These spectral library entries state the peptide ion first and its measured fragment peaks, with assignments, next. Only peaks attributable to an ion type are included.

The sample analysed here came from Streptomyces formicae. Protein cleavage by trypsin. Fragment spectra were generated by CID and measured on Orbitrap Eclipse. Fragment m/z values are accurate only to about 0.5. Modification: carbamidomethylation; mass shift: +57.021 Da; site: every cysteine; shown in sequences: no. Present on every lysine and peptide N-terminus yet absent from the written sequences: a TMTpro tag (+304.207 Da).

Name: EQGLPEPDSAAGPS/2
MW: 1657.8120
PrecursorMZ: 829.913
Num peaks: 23
260.06 10 y3
331.18 7 y4
434.24 5 b1
562.24 5 b2
701.29 60 y8
732.44 100 b4
733.43 9 b4 isotope
820.92 15 precursor-18^2+
909.32 7 y10-18
927.46 86 y10
928.37 7 y10 isotope
958.54 78 b6
959.47 7 b6 isotope
1097.52 5 y12
1170.56 6 b8
1225.53 8 y13
1257.52 3 b9
1328.73 42 b10
1329.71 4 b10 isotope
1399.71 65 b11
1400.78 8 b11 isotope
1456.73 55 b12
1457.72 8 b12 isotope
Assignment confidence: confident